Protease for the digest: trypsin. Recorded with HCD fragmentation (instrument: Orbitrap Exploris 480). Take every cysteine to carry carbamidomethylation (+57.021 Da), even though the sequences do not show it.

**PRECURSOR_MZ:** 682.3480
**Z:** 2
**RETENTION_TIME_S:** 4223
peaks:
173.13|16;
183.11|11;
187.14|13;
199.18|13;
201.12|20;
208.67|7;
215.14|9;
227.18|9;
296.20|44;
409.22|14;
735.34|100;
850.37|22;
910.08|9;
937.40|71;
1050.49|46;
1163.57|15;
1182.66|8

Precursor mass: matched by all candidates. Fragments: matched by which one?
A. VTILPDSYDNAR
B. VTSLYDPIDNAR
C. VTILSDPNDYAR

C - VTILSDPNDYAR. Matched b and y fragment ions: 4 for A, 2 for B and 7 for C.

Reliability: high, 99%
Annotated peaks: y6 735.34 | y8 937.40 | y9 1050.49 | b3-H2O 296.20 | y7 850.37 | b2 201.12 | a2 173.13 | y10 1163.57 | y3 409.22 | int IL-CO 199.18 | int TI-CO 187.14 | b2-H2O 183.11 | int IL 227.18 | int TI 215.14